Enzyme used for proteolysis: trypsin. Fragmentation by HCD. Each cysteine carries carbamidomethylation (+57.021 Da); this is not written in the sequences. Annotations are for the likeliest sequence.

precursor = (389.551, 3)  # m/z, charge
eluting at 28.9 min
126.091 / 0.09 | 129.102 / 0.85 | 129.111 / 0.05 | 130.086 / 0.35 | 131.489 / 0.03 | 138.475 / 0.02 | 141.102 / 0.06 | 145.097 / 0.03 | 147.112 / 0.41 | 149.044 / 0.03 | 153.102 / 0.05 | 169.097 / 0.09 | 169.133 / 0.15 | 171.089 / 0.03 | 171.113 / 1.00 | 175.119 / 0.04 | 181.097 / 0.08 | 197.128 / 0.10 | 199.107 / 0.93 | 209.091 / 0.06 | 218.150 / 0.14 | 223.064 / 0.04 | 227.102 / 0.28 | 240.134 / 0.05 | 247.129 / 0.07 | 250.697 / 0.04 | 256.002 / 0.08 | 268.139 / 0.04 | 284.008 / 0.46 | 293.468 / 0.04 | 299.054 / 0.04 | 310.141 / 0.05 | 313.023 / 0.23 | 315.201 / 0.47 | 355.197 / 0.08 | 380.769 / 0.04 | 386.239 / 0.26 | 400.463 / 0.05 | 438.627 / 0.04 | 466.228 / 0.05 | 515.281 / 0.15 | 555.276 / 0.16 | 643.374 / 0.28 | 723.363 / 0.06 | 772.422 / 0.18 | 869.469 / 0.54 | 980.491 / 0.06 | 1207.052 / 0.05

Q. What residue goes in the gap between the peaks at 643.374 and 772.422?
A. The match is glutamate (E): gap 129.048, residue mass 129.043.

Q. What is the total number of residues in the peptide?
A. Length: 11 residues.

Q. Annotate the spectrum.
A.
m/z 129.102: y1-H2O
m/z 130.086: y1-NH3
m/z 147.112: y1
m/z 169.133: a2
m/z 197.128: b2
m/z 218.150: y2
m/z 240.134: internal APA
m/z 315.201: y3
m/z 355.197: internal PEK
m/z 386.239: y4
m/z 515.281: y5
m/z 555.276: internal PEKEA
m/z 643.374: y6
m/z 772.422: y7
m/z 869.469: y8

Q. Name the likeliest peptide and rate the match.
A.
#1 VPTPEKEAPAK: 0.99